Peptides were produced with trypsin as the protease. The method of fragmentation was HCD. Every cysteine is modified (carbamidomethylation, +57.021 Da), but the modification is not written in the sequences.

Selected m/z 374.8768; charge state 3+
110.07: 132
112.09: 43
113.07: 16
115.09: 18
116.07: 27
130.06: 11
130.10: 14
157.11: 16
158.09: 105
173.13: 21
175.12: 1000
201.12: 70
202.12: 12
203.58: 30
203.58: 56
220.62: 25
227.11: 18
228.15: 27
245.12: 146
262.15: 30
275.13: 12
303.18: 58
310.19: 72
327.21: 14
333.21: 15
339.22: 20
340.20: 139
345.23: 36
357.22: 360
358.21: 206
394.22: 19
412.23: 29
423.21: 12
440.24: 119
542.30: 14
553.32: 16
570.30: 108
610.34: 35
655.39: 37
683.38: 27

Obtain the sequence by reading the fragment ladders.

The precursor is at m/z 374.8768, its charge is 3+, and its neutral mass is 1121.609 Da.

y ladder, starting at 19.018 for water plus a proton, read from the C-terminus:
y1 175.12: +156.10 = R
y2 303.18: +128.06 = Q
y3 440.24: +137.06 = H
y4 553.32: +113.08 = L/I
y5 610.34: +57.02 = G
From the last y ion up to MH+: 512.28 = residues left unassigned

The b ions, taken from the N-terminus, build up from a proton (1.007):
b2 228.15: +227.14 = a mass that would fit A + R, or L/I + N, or Q + V
b4 412.23: +184.08 = a mass that would fit P + S
b6 570.30: +158.07 = a mass that would fit A + S, or G + T
b7 683.38: +113.08 = L/I
Last b -> MH+ - H2O (whole peptide): 421.23 = residues left unassigned

Across the two ladders, b 412.23 to the complement of y 610.34: 101.05 = T

From these steps alone: {227.14}{184.08}TGLHQR. I and L are not distinguished.

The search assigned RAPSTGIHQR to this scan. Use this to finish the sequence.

227.14 = RA (calculated 227.138)
184.08 = PS (calculated 184.085)
Total: 1121.605 Da calculated, 1121.609 Da from the precursor.

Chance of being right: 99%
Fragment ions:
y1: 175.12
y2: 303.18
y3: 440.24
y3²⁺: 220.62
y4: 553.32
y5: 610.34
b2: 228.15
b4: 412.23
b6: 570.30
b7: 683.38
y1-H2O: 157.11
y1-NH3: 158.09
y3-NH3: 423.21
b4-H2O: 394.22
a6: 542.30
a7: 655.39
imm(H): 110.07
imm(R-NH3): 112.09